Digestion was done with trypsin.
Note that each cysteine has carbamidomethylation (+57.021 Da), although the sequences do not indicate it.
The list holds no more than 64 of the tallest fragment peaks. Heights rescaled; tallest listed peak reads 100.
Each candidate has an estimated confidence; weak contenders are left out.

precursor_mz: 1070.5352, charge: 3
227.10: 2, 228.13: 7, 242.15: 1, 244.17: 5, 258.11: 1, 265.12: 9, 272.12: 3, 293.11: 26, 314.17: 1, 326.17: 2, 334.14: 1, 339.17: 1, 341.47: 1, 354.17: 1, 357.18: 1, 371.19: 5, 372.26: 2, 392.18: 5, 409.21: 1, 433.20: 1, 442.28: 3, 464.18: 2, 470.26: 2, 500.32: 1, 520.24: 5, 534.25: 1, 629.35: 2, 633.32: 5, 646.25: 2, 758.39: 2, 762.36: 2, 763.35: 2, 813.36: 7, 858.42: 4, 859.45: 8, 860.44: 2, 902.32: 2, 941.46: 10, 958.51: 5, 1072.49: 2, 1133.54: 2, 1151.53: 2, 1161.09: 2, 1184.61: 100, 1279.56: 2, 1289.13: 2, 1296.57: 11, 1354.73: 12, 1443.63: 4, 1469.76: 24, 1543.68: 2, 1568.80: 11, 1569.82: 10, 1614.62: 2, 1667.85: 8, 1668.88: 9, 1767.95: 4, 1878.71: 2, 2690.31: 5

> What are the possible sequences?
YEVQLEQGYDAFVVVDGLPEVTEEQKPK (0.99)

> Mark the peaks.
int(VQ): 228.13
y4-NH3^2: 242.15
y2: 244.17
a2: 265.12
int(VDG): 272.12
b2: 293.11
int(VVD): 314.17
int(PEV): 326.17
int(DAF): 334.14
int(EVQ-H2O): 339.17
int(EVQ): 357.18
y6-NH3^2: 371.19
y3: 372.26
b3: 392.18
int(DAFV): 433.20
int(QGYD): 464.18
int(EVQL): 470.26
y4: 500.32
b4: 520.24
y5: 629.35
b5: 633.32
y6: 758.39
b6: 762.36
y7: 859.45
y8: 958.51
y10: 1184.61
b11-NH3: 1279.56
y23^2: 1289.13
b11: 1296.57
y12: 1354.73
b12: 1443.63
y13: 1469.76
y14: 1568.80
y24: 2690.31